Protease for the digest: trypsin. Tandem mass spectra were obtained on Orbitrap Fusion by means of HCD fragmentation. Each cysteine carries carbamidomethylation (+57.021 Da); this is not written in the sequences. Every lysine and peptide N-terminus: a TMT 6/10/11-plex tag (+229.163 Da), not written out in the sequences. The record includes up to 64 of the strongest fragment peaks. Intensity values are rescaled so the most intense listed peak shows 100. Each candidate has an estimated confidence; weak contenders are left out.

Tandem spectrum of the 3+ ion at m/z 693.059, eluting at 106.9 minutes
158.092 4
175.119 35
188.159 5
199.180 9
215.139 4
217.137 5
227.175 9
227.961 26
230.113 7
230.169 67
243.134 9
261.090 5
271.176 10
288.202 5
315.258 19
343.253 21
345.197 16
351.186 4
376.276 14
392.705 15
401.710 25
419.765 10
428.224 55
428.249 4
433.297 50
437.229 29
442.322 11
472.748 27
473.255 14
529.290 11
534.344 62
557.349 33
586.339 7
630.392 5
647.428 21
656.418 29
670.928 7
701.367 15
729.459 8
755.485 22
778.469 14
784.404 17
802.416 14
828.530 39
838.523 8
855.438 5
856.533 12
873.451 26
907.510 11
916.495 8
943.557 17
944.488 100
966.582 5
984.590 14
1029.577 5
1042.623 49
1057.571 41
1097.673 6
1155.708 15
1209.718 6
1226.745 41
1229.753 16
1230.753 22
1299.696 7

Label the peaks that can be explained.
y1 +K	376.276
y2 +G	433.297
y3 +T	534.344
y4 +L	647.428
y5 +M	778.469
y6 +E	907.510
b1 +N[Deamidated]	345.197
b2 +Q	473.255
b3 +I	586.339
b4 +D	701.367
b5 +T	802.416
b6 +A	873.451
b7 +A	944.488
b8 +L	1057.571
b10 +IE	1299.696
b5-18	784.404
b6-18	855.438
a7	916.495
a8	1029.577
tag ion	230.169

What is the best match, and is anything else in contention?
N[Deamidated]QIDTAALIEMLTGK
Conf.: almost certain